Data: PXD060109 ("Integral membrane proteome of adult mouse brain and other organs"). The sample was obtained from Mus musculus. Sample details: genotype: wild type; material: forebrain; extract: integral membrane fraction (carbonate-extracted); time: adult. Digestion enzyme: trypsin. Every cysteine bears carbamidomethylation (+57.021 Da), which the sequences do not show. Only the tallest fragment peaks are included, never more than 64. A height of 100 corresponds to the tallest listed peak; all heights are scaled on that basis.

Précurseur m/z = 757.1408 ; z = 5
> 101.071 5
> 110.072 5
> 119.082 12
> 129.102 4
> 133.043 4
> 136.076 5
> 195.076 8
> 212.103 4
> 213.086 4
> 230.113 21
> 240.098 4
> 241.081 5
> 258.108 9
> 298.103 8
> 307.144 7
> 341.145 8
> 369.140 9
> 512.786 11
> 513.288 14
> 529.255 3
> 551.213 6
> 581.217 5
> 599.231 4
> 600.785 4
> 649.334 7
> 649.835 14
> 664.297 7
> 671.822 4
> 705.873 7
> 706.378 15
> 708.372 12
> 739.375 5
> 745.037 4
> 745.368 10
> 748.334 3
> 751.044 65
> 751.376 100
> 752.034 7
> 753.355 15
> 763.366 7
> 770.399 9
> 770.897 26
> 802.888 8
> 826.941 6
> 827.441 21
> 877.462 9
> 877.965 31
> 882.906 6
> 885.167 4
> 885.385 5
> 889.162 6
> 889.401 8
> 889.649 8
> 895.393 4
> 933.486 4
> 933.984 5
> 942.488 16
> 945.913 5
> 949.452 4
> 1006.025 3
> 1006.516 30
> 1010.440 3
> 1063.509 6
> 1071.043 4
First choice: TQSIYDDKNHRESNSNQCVYAAHNSVVIDECK - fairly confident
Modifications: only the fixed ones
Calculated monoisotopic mass: 3780.6856 Da
Precursor error: -4.8 ppm
Intensity explained: 18%
Backbone bonds with an ion: 11 of 31
Explained peaks: 230.113 b2 | 753.355 y13++ | 802.888 y14++ | 307.144 y2 | 763.366 y6 | 664.297 y5 | 882.906 y15++ | 551.213 y4 | 1063.509 y9 | 110.072 imm(H) | 136.076 imm(Y) | 101.071 imm(Q) | 671.822 y12++ | 213.086 b2-NH3 | 600.785 y10++ | 129.102 y1-H2O | 212.103 b2-H2O | 133.043 imm(C(cam))